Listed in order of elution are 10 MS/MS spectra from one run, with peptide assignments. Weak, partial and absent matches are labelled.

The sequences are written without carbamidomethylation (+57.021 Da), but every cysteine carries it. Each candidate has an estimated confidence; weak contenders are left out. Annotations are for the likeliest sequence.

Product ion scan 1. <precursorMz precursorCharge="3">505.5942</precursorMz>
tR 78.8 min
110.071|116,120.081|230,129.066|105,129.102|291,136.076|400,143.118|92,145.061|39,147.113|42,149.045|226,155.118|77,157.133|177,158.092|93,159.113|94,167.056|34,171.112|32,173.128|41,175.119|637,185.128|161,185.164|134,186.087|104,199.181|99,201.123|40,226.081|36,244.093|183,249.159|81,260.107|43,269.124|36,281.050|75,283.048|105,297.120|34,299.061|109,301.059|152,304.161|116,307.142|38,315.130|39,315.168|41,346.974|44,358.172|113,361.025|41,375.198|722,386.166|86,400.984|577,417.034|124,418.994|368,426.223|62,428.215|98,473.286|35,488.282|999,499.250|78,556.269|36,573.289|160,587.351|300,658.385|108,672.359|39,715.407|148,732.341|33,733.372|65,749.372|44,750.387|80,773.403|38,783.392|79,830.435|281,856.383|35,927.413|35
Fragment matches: 175.119 y1, 304.161 y2, 375.198 y3, 488.282 y4, 587.351 y5, 658.385 y6, 715.407 y7, 830.435 y8, 185.128 b2, 428.215 b4, 499.250 b5, 556.269 b6, 856.383 b9, 927.413 b10, 158.092 y1-NH3, 358.172 y3-NH3, 157.133 a2, 129.066 int(AG), 143.118 int(AV-CO), 171.112 int(AV), 186.087 int(NA), 226.081 int(EN-H2O), 244.093 int(EN), 297.120 int(AEN-H2O), 315.130 int(AEN), 386.166 int(AENA)
Plausible peptides:
1) IAENAGQN(deam)GAVIAER at M+1: very likely

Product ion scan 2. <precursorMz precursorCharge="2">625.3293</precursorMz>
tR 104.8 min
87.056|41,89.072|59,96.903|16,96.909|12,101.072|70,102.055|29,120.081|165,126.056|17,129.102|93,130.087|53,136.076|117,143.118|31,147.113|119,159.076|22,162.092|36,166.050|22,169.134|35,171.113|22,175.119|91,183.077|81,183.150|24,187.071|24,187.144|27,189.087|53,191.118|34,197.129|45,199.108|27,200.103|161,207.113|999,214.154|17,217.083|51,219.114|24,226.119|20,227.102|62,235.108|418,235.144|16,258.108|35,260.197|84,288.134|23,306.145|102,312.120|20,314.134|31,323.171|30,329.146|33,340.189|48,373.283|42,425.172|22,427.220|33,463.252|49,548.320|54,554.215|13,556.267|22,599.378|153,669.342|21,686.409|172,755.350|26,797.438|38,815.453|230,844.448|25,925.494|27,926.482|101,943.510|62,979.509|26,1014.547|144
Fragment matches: 147.113 y1, 260.197 y2, 373.283 y3, 599.378 y5, 686.409 y6, 815.453 y7, 943.510 y8, 1014.547 y9, 235.108 b2, 306.145 b3, 129.102 y1-H2O, 130.087 y1-NH3, 797.438 y7-H2O, 925.494 y8-H2O, 926.482 y8-NH3, 463.252 y8-H2O++, 288.134 b3-H2O, 207.113 a2, 189.087 int(ES-CO), 191.118 int(FA-CO), 199.108 int(PE-CO), 200.103 int(AQ), 217.083 int(ES), 219.114 int(FA), 227.102 int(PE), 258.108 int(QE), 314.134 int(ESP), 329.146 int(AQE), 340.189 int(PEI), 427.220 int(SPEI), 101.072 immonium Q, 102.055 immonium E, 120.081 immonium F
Plausible peptides:
1) SFAQESPEILK at M+1: near certain

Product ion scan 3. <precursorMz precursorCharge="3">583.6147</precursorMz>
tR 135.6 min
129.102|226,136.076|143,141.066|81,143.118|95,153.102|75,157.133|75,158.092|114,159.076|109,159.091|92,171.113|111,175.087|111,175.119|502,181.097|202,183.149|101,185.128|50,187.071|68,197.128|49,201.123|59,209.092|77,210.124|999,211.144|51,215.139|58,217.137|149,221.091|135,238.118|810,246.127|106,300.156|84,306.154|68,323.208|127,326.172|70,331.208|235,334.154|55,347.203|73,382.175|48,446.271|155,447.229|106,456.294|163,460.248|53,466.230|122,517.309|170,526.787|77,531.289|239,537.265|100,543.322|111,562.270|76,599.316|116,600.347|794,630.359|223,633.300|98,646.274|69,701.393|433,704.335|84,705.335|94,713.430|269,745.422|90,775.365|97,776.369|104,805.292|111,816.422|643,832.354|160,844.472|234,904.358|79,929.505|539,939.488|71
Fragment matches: 175.119 y1, 456.294 y4, 543.322 y5, 600.347 y6, 713.430 y7, 844.472 y8, 805.292 b8, 904.358 b9, 158.092 y1-NH3, 246.127 a2
Plausible peptides:
1) CIACGADGVMIGSPIAR at M+1: very likely

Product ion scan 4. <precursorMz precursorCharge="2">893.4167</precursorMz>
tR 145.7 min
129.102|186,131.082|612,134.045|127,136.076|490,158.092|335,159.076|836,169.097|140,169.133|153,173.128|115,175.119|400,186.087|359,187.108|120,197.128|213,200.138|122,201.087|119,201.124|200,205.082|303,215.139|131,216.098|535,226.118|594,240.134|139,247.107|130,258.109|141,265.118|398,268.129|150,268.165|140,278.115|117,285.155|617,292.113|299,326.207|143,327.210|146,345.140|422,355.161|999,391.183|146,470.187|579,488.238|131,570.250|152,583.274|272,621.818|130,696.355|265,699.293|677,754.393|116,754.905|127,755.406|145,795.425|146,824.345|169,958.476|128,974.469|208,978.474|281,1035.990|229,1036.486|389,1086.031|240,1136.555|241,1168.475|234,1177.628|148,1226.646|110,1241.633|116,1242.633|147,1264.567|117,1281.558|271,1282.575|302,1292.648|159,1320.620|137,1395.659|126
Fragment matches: 134.045 y1, 205.082 y2, 292.113 y3, 391.183 y4, 216.098 b2, 345.140 b3, 570.250 b5, 699.293 b6, 1168.475 b10, 1281.558 b11
Plausible peptides:
1) SQEPQEPQEDLLVSAD at M+1: near certain

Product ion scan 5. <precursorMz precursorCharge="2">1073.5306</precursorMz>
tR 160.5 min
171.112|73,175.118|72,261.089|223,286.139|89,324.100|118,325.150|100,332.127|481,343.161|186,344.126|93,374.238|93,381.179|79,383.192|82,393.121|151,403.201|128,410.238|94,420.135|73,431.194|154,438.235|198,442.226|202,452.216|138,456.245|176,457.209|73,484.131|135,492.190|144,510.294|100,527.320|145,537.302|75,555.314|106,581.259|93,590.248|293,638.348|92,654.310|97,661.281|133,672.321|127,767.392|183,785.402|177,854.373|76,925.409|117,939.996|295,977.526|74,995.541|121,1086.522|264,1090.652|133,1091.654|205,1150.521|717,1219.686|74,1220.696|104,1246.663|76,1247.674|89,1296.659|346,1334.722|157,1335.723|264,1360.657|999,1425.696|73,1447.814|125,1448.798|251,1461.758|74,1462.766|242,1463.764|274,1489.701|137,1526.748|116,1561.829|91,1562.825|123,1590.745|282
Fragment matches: 381.179 y3, 452.216 y4, 581.259 y5, 854.373 y7, 925.409 y8, 1150.521 y10, 1360.657 y12, 1489.701 y13, 1590.745 y14, 171.112 b2, 456.245 b5, 555.314 b6, 785.402 b8, 995.541 b10, 1086.522 y10-CH4SO, 1296.659 y12-CH4SO, 672.321 y12-NH3++, 1425.696 y13-CH4SO, 1526.748 y14-CH4SO, 438.235 b5-H2O, 537.302 b6-H2O, 638.348 b7-H2O, 767.392 b8-H2O, 977.526 b10-H2O, 527.320 a6, 286.139 int(IGD), 343.161 int(GIGD), 410.238 int(LPQA)
Plausible peptides:
1) LGIGDVTEPLPQACLEAM(ox)SK at M+1: near certain

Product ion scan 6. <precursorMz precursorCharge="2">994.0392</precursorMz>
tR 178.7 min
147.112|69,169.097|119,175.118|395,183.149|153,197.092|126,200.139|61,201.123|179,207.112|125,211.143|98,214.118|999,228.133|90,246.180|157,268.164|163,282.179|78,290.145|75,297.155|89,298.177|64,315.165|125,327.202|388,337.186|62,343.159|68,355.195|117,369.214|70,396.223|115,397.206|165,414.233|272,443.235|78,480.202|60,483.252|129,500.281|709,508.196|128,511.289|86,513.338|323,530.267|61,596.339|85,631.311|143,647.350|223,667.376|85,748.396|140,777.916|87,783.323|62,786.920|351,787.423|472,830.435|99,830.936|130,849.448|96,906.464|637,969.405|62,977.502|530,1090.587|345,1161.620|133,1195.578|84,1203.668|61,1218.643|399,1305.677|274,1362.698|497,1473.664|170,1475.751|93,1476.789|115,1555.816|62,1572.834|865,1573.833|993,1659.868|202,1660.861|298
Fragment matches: 175.118 y1, 290.145 y2, 500.281 y4, 647.350 y5, 748.396 y6, 849.448 y7, 906.464 y8, 977.502 y9, 1090.587 y10, 1161.620 y11, 1218.643 y12, 1305.677 y13, 1362.698 y14, 1572.834 y16, 786.920 y16++, 1659.868 y17, 830.435 y17++, 214.118 b2, 327.202 b3, 414.233 b4, 511.289 b5, 483.252 y4-NH3, 1555.816 y16-NH3, 777.916 y16-H2O++, 197.092 b2-NH3, 396.223 b4-H2O, 397.206 b4-NH3, 183.149 int(PL-CO), 200.139 int(NI-CO), 201.123 int(IS), 211.143 int(PL), 228.133 int(NI), 268.164 int(PLG), 297.155 int(NIS-H2O), 298.177 int(ISP), 315.165 int(NIS), 355.195 int(SPLG), 787.423 y16++ 13C, 830.936 y17++ 13C, 1573.833 y16 13C, 1660.861 y17 13C
Plausible peptides:
1) VNISPLGSGALAGTTFPIDR at M+1: near certain

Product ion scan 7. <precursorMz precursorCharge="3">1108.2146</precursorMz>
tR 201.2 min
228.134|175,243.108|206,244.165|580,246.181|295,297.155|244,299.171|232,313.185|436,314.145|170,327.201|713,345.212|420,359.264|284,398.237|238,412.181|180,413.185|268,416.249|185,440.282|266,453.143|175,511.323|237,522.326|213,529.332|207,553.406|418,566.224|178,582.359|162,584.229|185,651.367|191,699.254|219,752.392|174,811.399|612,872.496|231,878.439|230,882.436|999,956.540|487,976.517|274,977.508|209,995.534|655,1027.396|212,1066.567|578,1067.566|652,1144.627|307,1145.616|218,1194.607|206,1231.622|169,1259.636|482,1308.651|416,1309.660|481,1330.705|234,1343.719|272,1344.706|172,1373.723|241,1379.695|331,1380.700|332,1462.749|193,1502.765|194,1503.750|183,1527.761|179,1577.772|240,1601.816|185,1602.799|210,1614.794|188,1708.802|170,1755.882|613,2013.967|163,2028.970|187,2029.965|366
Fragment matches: 246.181 y2, 359.264 y3, 522.326 y4, 651.367 y5, 811.399 y6, 882.436 y7, 1066.567 y9, 1194.607 y10, 1308.651 y11, 1379.695 y12, 327.201 b3, 440.282 b4, 511.323 b5, 582.359 b6, 976.517 b10, 1330.705 b14, 977.508 y8-H2O, 299.171 int(NLA), 313.185 int(QAL), 314.145 int(ANQ), 398.237 int(VNLA), 453.143 int(CEY), 566.224 int(CEYL), 1067.566 y9 13C, 1309.660 y11 13C, 1380.700 y12 13C
Plausible peptides:
1) LVNLAAAEGHPSAVMDMSFANQALACEYLVK at M+2: very likely

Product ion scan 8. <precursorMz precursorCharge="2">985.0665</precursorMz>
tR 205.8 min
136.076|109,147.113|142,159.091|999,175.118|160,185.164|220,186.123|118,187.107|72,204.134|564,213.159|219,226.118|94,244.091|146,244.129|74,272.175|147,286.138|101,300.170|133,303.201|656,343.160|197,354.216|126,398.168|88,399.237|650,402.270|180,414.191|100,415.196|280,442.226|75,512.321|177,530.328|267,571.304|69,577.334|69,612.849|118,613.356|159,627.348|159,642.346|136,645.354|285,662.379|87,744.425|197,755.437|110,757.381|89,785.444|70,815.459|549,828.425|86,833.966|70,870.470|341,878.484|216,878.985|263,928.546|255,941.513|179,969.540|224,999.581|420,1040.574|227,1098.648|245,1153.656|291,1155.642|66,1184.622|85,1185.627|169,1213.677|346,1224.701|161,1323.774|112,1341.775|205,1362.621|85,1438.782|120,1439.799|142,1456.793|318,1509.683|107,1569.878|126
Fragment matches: 147.113 y1, 204.134 y2, 303.201 y3, 402.270 y4, 530.328 y5, 645.354 y6, 744.425 y7, 815.459 y8, 928.546 y9, 999.581 y10, 1098.648 y11, 1213.677 y12, 1341.775 y13, 1456.793 y14, 1569.878 y15, 785.444 y15++, 878.484 y16++, 213.159 b2, 399.237 b3, 512.321 b4, 627.348 b5, 755.437 b6, 870.470 b7, 969.540 b8, 1040.574 b9, 1153.656 b10, 577.334 b10++, 1224.701 b11, 612.849 b11++, 1323.774 b12, 662.379 b12++, 1438.782 b13, 186.123 y2-H2O, 187.107 y2-NH3, 185.164 a2, 244.091 int(DQ), 244.129 int(DK), 272.175 int(LW-CO), 286.138 int(DVA), 300.170 int(LW), 343.160 int(VDQ), 415.196 int(WLD), 442.226 int(VDQV), 159.091 immonium W, 613.356 b11++ 13C, 878.985 y16++ 13C
Plausible peptides:
1) VLWLDKDVAIAVDQVVGK at M+1: near certain

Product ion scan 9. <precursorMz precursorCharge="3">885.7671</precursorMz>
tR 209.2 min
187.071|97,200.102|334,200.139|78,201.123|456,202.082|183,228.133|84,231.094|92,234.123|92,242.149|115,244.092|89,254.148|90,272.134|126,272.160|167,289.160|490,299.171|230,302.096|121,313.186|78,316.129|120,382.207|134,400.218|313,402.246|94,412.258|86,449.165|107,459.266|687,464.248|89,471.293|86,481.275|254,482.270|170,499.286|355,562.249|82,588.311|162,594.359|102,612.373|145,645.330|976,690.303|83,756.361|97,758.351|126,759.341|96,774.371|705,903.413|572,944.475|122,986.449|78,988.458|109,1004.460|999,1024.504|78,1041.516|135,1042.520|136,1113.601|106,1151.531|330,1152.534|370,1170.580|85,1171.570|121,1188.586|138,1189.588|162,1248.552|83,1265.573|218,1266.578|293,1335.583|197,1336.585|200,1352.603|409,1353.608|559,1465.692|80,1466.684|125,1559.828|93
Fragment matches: none made
Plausible peptides: no peptide assigned

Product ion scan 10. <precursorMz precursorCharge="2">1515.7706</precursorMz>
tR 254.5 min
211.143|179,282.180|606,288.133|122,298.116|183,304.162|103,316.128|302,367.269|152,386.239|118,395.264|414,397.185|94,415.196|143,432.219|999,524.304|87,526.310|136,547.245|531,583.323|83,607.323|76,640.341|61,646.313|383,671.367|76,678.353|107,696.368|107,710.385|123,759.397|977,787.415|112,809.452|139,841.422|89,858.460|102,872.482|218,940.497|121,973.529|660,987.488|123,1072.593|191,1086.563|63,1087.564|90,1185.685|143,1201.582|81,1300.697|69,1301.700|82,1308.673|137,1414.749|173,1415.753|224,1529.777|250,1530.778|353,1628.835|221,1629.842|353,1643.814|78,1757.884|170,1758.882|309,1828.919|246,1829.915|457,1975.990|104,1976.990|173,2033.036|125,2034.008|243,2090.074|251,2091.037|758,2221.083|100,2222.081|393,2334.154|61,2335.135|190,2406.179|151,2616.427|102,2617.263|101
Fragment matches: 304.162 y2, 432.219 y4, 547.245 y5, 646.313 y6, 759.397 y7, 872.482 y8, 973.529 y9, 1072.593 y10, 1185.685 y11, 1300.697 y12, 1414.749 y13, 1529.777 y14, 1628.835 y15, 1757.884 y16, 1828.919 y17, 1975.990 y18, 2221.083 y21, 2334.154 y22, 316.128 b2, 415.196 b3, 696.368 b6, 809.452 b7, 940.497 b8, 298.116 b2-H2O, 397.185 b3-H2O, 607.323 b5-H2O, 678.353 b6-H2O, 288.133 a2, 211.143 int(PI), 282.180 int(PIA), 395.264 int(PIAL), 583.323 int(PIALMG), 1301.700 y12 13C, 1415.753 y13 13C, 1530.778 y14 13C, 1629.842 y15 13C, 1758.882 y16 13C, 1829.915 y17 13C, 1976.990 y18 13C, 2222.081 y21 13C
Plausible peptides:
1) EWVPIALMGGFAEVDNDLVTILVN(deam)GAER at M+1: likely

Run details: Cell pellets lysed in SDT buffer with bead beating and heating; FASP tryptic digestion; nanoLC on 50 cm PepMap C18 column, 260 min gradient, Q Exactive Plus Orbitrap; 13C/12C of peptides by Calis-p. Experimental condition: organism: cyanobacterial consortium (Candidatus Phormidium alkaliphilum with heterotrophic bacteria); material: cell pellet; treatment: 13C-bicarbonate (2% 13C); setting: stirred photobioreactor, 16:8 h light:dark. The digest was prepared with trypsin. Fragment ions were generated by HCD.